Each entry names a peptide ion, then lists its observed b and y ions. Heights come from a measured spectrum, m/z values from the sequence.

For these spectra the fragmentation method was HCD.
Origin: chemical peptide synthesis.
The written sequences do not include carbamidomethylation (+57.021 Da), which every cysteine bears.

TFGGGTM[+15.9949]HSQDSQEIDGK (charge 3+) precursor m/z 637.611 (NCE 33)
147.113:1034 y1;
204.134:6205 y2;
249.123:3794 b2;
306.145:345 b3;
319.161:4826 y3;
432.245:2069 y4;
561.288:1379 y5;
622.281:1034 y11++;
689.346:345 y6;
695.799:690 y12++;
774.833:1034 y14++;
776.378:2069 y7;
803.344:1379 y15++;
831.855:9999 y16++;
891.405:1379 y8;
1019.464:690 y9;
1106.496:2413 y10;
1243.555:1379 y11

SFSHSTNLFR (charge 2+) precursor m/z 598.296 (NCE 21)
175.119:900 y1;
235.108:1100 b2;
322.140:400 b3;
322.187:500 y2;
435.271:300 y3;
437.730:4699 y7++;
459.199:1700 b4;
481.246:9999 y8++;
546.231:900 b5;
549.314:400 y4;
554.780:900 y9++;
647.278:200 b6;
650.362:1500 y5;
737.394:3999 y6;
761.321:100 b7;
874.453:1200 y7;
961.485:1300 y8;
1021.474:400 b9

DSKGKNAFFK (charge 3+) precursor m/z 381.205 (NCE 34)
147.113:9999 y1;
166.084:600 b3++;
203.066:800 b2;
294.181:7099 y2;
315.664:400 b6++;
388.183:400 b4;
406.227:1500 y7++;
441.250:2900 y3;
470.274:1400 y8++;
512.287:2800 y4;
513.790:1000 y9++;
516.278:800 b5;
626.330:1700 y5;
811.446:1700 y7

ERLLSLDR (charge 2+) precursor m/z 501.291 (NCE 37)
175.119:9999 y1;
286.151:1700 b2;
290.146:600 y2;
399.235:500 b3;
403.230:800 y3;
436.769:4299 y7++;
490.262:5698 y4;
512.319:1100 b4;
599.351:2300 b5;
603.346:4699 y5;
712.435:1100 b6;
716.430:5898 y6;
827.462:5097 b7

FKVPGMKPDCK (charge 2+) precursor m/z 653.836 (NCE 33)
147.113:800 y1;
276.171:4899 b2;
307.143:1800 y2;
375.239:5200 b3;
418.194:100 y7++;
466.720:1400 y8++;
516.254:700 y9++;
519.223:3601 y4;
580.302:200 y10++;
647.318:600 y5;
778.359:200 y6;
835.380:700 y7;
932.433:9999 y8;
1000.528:300 b9;
1031.501:1500 y9

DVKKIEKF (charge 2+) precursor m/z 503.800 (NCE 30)
166.086:3899 y1;
215.103:1000 b2;
294.181:2700 y2;
396.753:3999 y6++;
421.261:9999 b7++;
423.224:900 y3;
446.287:7699 y7++;
471.293:1000 b4;
536.308:1300 y4;
584.377:1400 b5;
664.403:3401 y5;
713.419:2300 b6;
792.498:3501 y6;
841.514:400 b7

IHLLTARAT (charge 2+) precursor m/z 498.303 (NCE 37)
120.066:200 y1;
251.150:7597 b2;
347.204:100 y3;
364.234:1899 b3;
418.241:400 y4;
441.761:1899 y8++;
519.289:2099 y5;
632.373:6601 y6;
745.457:9999 y7;
882.516:400 y8